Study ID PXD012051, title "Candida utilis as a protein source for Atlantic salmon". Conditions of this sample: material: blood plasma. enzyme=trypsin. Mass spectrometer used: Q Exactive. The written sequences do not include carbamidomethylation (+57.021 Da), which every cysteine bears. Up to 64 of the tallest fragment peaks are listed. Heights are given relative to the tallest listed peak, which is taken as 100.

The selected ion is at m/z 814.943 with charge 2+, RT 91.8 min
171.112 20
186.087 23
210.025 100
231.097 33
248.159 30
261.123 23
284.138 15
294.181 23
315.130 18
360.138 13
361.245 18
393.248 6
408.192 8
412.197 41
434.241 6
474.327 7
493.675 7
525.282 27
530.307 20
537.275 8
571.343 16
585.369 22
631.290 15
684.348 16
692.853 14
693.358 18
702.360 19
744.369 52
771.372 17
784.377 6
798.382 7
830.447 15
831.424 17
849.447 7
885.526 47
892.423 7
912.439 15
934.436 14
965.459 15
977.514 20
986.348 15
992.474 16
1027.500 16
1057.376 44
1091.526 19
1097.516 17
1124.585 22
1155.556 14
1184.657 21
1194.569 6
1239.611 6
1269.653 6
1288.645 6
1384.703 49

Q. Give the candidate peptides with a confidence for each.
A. {"KANMGEIPWQLLTK": 0.99}

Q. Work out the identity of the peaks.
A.
744.369 b7+
885.526 y7+
412.197 internal PWQ
248.159 y2+
525.282 internal IPWQ
585.369 y5-NH3+
1184.657 y10+
361.245 y3+
1027.500 b9+
631.290 b6+
1155.556 b10+
474.327 y4+

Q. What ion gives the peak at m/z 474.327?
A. The ion observed at m/z 474.327 is y4+. It represents the last 4 residues (LLTK), charge 1+.

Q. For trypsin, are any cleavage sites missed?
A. 1 found, after K1.

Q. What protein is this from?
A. Mannan-binding lectin serine protease 2 (LOC106597909, A0A1S3QWE3), residues 438 to 451.